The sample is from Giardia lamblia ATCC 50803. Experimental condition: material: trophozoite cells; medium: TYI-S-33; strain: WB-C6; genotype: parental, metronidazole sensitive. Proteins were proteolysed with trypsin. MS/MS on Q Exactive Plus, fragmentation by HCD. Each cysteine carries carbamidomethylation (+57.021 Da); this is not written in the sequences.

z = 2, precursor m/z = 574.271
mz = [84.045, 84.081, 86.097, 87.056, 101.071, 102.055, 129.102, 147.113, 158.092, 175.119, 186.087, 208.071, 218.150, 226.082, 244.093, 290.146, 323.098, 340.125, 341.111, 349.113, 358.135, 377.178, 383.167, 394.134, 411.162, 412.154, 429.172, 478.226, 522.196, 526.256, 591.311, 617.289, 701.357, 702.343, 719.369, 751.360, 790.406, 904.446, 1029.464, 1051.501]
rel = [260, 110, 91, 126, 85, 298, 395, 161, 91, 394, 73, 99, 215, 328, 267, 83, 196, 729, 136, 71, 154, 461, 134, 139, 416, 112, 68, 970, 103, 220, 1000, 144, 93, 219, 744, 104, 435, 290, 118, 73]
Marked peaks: 175.119: y1 +R, 290.146: y2 +D, 377.178: y3 +S, 478.226: y4 +T, 591.311: y5 +L, 719.369: y6 +Q, 790.406: y7 +A, 904.446: y8 +N, 244.093: b2 +EN, 358.135: b3 +N, 429.172: b4 +A, 158.092: y1-NH3, 701.357: y6-H2O, 702.343: y6-NH3, 226.082: b2-H2O, 340.125: b3-H2O, 341.111: b3-NH3, 411.162: b4-H2O, 102.055: a1, 186.087: int(NA), 84.045: imm E-H2O, 86.097: imm L/I, 87.056: imm N, 101.071: imm Q
Ranked matches:
1. ENNAQLTSDR - 99%
Formula: C44H74N16O20
Theoretical neutral mass: 1146.5265 Da
Explained intensity: 77%
Bond coverage: 8 of 9
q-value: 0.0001
Organism: Giardia intestinalis
Precursor neutral mass: 1146.527 Da
Residues whose order the peaks leave open: E1-N2